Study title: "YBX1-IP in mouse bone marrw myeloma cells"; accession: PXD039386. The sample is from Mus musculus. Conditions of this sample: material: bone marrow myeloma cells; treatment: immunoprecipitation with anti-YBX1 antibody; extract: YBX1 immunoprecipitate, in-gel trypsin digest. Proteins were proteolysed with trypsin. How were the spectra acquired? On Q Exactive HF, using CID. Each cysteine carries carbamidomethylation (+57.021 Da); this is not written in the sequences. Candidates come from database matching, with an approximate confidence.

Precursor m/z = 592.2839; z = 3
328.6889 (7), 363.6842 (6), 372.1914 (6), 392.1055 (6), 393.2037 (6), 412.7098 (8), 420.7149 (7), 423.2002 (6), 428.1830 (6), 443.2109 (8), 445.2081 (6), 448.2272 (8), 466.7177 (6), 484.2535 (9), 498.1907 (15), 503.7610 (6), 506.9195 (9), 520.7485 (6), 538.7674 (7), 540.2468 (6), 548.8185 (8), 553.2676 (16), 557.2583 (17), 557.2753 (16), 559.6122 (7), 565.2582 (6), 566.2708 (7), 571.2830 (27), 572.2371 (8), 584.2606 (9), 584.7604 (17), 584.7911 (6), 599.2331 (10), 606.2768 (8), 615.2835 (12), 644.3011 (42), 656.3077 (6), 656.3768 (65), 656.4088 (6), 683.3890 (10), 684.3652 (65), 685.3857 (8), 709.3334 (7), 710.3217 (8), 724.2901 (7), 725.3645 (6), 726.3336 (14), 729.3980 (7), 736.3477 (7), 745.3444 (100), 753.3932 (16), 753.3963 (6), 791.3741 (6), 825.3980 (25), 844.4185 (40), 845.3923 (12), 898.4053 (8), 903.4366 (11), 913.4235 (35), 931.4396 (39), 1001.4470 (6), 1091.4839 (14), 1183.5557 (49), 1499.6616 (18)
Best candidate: TRPESICSVTSSGHEK [98%]
PTMs: only the fixed ones
Theoretical neutral mass: 1773.8316 Da
Error: -1.0 ppm
Share of listed intensity explained: 53%
Species: Mus musculus
Ion assignments: 745.34 is y(7), 684.37 is b(6), 656.38 is a(6), 644.30 is y(6), 844.42 is y(8), 931.44 is b(8), 913.42 is b(8)-H2O, 571.28 is b(5), 1499.66 is b(14), 553.27 is b(5)-H2O, 557.28 is y(5), 1091.48 is y(10), 903.44 is a(8), 484.25 is b(4), 566.27 is b(10)++, 540.25 is y(5)-NH3